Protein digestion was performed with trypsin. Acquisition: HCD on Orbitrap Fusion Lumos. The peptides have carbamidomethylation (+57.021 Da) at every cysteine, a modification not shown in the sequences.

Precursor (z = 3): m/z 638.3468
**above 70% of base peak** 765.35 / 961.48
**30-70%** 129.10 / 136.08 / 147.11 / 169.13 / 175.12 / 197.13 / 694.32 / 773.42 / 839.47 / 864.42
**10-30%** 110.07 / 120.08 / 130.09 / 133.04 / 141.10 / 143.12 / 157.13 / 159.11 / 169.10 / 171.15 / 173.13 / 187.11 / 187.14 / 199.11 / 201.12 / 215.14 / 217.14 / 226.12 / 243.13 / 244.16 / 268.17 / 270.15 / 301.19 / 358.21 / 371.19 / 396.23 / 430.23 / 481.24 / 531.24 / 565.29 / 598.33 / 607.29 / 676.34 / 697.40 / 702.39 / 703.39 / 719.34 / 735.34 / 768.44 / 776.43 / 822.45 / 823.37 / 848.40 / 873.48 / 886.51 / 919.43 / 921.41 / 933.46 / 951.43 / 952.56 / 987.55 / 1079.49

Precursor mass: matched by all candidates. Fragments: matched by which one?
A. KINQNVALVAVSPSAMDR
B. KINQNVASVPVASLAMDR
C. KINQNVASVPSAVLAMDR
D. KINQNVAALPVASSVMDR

D = KINQNVAALPVASSVMDR. The counts of b and y ions that match are 5 for A, 4 for B, 4 for C and 12 for D.

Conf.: confident, 99%
Fragment matches:
m/z 175.12: y1+
m/z 268.17: internal PVA
m/z 481.24: y9++
m/z 598.33: b5+
m/z 607.29: y5+
m/z 694.32: y6+
m/z 697.40: b6+
m/z 765.35: y7+
m/z 768.44: b7+
m/z 822.45: b8-NH3+
m/z 839.47: b8+
m/z 864.42: y8+
m/z 952.56: b9+
m/z 961.48: y9+